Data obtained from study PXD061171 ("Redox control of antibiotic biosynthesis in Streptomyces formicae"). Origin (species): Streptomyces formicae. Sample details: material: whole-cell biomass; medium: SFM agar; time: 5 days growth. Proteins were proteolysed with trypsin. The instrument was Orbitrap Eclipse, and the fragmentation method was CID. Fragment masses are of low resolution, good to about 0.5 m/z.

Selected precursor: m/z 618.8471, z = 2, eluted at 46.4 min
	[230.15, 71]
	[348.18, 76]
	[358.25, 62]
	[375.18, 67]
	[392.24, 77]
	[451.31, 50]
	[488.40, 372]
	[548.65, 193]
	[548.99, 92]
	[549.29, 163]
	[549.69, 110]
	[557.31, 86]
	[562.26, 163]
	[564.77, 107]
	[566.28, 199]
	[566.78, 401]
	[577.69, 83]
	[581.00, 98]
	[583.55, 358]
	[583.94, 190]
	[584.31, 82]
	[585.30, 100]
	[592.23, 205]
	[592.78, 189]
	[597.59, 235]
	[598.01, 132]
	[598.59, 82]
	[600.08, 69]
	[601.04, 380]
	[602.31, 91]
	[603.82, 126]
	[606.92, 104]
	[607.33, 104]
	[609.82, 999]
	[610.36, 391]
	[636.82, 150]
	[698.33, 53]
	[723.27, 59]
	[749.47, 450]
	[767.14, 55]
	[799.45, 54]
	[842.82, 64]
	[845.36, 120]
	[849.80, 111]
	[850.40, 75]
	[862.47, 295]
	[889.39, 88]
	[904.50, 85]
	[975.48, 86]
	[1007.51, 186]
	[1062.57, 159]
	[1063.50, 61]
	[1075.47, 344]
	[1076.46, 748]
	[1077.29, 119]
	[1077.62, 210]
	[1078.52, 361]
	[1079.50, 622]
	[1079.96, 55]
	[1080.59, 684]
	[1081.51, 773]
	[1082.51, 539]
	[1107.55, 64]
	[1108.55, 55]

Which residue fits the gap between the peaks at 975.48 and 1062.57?
The gap amounts to 87.09; the matching residue is serine (S) at residue mass 87.03.

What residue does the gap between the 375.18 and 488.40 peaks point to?
Observed difference: 113.22. Matching residue: leucine or isoleucine (L/I). Residue mass: 113.08.

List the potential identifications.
{"[+304.2071]-SGGNEILSR": "very high, 98%"}

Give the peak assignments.
parent-H2O++: 609.82
b5: 749.47
y4: 488.40
b6: 862.47
b8: 1062.57
y8 or b6-NH3: 845.36
b4-H2O: 602.31
b7: 975.48
b1: 392.24
y3: 375.18
y3-NH3: 358.25
b8 isotope: 1063.50

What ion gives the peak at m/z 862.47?
You are looking at b6 at m/z 862.47, which corresponds to the first 6 residues (SGGNEI), charge 1+.